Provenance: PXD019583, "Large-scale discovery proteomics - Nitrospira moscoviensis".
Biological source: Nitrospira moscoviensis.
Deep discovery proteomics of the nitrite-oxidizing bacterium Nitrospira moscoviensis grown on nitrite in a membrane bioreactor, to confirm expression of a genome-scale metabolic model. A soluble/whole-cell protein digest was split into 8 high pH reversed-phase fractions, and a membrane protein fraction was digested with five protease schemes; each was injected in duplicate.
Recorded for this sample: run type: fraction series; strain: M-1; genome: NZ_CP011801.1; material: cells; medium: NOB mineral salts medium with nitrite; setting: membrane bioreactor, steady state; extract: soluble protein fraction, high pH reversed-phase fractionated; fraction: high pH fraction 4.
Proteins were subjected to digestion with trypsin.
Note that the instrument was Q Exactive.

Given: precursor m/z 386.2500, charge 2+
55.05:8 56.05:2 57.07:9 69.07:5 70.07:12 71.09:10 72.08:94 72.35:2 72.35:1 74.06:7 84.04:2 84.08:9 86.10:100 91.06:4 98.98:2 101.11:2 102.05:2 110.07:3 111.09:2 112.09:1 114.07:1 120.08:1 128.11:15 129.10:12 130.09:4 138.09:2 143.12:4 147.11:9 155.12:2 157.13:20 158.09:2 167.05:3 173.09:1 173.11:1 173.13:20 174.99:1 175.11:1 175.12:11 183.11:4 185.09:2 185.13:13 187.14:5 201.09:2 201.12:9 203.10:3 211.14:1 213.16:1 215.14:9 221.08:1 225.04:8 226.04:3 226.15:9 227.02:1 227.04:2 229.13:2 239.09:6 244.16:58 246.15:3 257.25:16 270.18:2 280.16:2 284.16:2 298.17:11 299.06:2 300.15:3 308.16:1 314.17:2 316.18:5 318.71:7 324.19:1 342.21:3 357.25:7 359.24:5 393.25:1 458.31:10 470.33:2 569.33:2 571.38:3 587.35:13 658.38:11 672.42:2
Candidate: VTTIIPK (confidence 99%)
Modifications: none
Monoisotopic mass: 770.4902 Da
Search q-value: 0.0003
Protein match: Molybdopterin-synthase adenylyltransferase (thiF, A0A0K2GCY6)
Measured neutral mass: 770.485 Da
Peak assignments:
* 86.10 = imm L/I
* 72.08 = imm V
* 244.16 = y2
* 173.13 = a2
* 70.07 = imm P
* 129.10 = y1-H2O
* 298.17 = int TTI-H2O
* 84.08 = imm K-NH3
* 215.14 = int TI
* 201.12 = b2
* 226.15 = y2-H2O
* 147.11 = y1
* 357.25 = y3
* 74.06 = imm T
* 187.14 = int TI-CO
* 316.18 = int TTI
* 183.11 = b2-H2O
* 130.09 = y1-NH3
* 203.10 = int TT
* 571.38 = y5
* 185.09 = int TT-H2O
* 101.11 = imm K
* 284.16 = b3-H2O
* 672.42 = y6
* 470.33 = y4
* 211.14 = int IP
* 175.11 = int TT-CO